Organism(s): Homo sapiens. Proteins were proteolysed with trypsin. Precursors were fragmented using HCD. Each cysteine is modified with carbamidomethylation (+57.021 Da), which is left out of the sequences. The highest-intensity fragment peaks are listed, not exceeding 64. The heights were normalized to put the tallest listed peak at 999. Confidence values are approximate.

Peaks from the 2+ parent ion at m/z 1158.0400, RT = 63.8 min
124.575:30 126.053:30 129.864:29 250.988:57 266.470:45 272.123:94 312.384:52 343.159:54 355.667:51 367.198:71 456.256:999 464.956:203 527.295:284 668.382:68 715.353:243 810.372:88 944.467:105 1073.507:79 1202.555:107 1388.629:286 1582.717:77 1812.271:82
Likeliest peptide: EAALANQEVWEETQGMAPPSR isolated at M+1 (prob. 65%); else EAALAN(deam)QEVWEETQGMAPPSR (prob. 15%); else EAALANQ(deam)EVWEETQGMAPPSR (prob. 10%)
Protein: HAUS augmin-like complex subunit 8 (HAUS8, Q9BT25); Neutral mass: 2314.065 Da (M+1 peak)
Fragment annotation for the first candidate:
- y4, 456.26
- y5, 527.30
- y7, 715.35
- y9, 944.47
- y10, 1073.51
- y11, 1202.56
- y12, 1388.63
- b3, 272.12
- b4-18, 367.20
- b8-17, 810.37
- b14-17, 1582.72